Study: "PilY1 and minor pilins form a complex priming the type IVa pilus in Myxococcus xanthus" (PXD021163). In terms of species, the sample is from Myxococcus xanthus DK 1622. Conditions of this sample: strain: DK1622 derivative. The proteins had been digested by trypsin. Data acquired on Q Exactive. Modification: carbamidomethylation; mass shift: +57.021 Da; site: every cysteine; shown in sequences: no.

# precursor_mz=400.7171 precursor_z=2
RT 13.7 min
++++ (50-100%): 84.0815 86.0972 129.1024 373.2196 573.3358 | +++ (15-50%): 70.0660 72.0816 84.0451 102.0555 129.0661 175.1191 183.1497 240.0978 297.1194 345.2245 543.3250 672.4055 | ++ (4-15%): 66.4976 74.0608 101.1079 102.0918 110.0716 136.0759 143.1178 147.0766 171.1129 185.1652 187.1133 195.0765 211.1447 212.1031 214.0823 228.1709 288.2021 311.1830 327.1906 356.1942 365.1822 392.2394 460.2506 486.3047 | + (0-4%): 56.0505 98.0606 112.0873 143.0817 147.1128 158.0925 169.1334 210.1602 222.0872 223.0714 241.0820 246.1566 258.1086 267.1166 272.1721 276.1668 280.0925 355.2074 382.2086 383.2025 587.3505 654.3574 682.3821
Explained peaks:
| m/z | ion |
|---|---|
| 175.1191 | y1 |
| 276.1668 | y2 |
| 373.2196 | y3 |
| 486.3047 | y4 |
| 543.3250 | y5 |
| 258.1086 | b2 |
| 158.0925 | y1-NH3 |
| 355.2074 | y3-H2O |
| 356.1942 | y3-NH3 |
| 654.3574 | y6-NH3 |
| 327.1906 | y6-H2O++ |
| 240.0978 | b2-H2O |
| 241.0820 | b2-NH3 |
| 297.1194 | b3-H2O |
| 102.0555 | a1 |
| 143.1178 | int. GL-CO |
| 171.1129 | int. GL |
| 183.1497 | int. LP-CO |
| 211.1447 | int. LP |
| 70.0660 | imm(P) |
| 74.0608 | imm(T) |
| 84.0451 | imm(E-H2O) |
| 86.0972 | imm(L/I) |
| 112.0873 | imm(R-NH3) |
Top candidate: EQGLPTR
Chance of being right: 0.50
Alternatives: EQGIPTR [0.50]
Leucine and isoleucine cannot be told apart here.
Further peaks fit a co-eluting peptide: KVLDVAR (2+, m/z 400.75): b2 228.1709, y2 246.1566, y3 345.2245, y4 460.2506, y5 573.3358, y6 672.4055